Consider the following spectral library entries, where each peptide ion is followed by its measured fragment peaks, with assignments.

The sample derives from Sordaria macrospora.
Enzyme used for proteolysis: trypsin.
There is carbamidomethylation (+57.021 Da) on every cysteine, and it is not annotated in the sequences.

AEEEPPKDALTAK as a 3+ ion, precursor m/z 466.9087
102.052 | 12
120.081 | 2
129.102 | 9 <y1-H2O>
130.086 | 3 <y1-NH3>
147.113 | 7 <y1>
155.081 | 8
173.092 | 34 <a2>
195.076 | 2
196.615 | 2
201.087 | 15 <b2>
213.087 | 2
218.150 | 5 <y2>
226.155 | 2 <int PK>
231.097 | 6 <int EE-CO>
241.081 | 7 <int EE-H2O>
259.092 | 6 <int EE>
319.197 | 4 <y3>
323.206 | 3 <int PPK>
422.249 | 10 <y8++>
461.770 | 2 <y9-H2O++>
503.318 | 5 <y5>
576.308 | 3
599.821 | 4 <y11++>
618.345 | 6 <y6>
622.357 | 3 <int PPKDAL>
647.349 | 2
655.333 | 6 <y12-H2O++>
664.337 | 4 <y12++>
697.382 | 2
705.394 | 2
723.400 | 4
746.438 | 3 <y7>
794.440 | 7
812.441 | 2
825.486 | 2 <y8-H2O>
843.493 | 21 <y8>
940.544 | 100 <y9>
1051.576 | 12 <y10-H2O>
1162.613 | 2
1180.620 | 13 <y11-H2O>
Estimated confidence: confident

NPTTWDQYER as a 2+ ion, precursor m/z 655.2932
129.102 | 24
157.097 | 17
159.091 | 28 <immonium W>
171.113 | 10 <int PT-CO>
175.120 | 16 <y1>
184.108 | 13 <a2>
195.076 | 21 <b2-NH3>
199.108 | 6 <int PT>
201.122 | 5
212.103 | 27 <b2>
234.087 | 5
255.149 | 11
272.175 | 17
279.099 | 10
295.140 | 5 <b3-H2O>
296.124 | 5 <b3-NH3>
304.160 | 9 <y2>
378.178 | 15
379.159 | 5
396.188 | 5 <b4-H2O>
467.223 | 18 <y3>
538.218 | 5
580.259 | 4
595.285 | 50 <y4>
598.269 | 13 <y9++>
653.244 | 15
710.311 | 78 <y5>
775.334 | 7
839.325 | 23
889.363 | 5
896.387 | 87 <y6>
946.496 | 10
953.366 | 15
979.420 | 6 <y7-H2O>
990.413 | 21
997.439 | 100 <y7>
1010.488 | 13
1054.419 | 21
1089.495 | 5
1098.487 | 44 <y8>
Estimated confidence: confident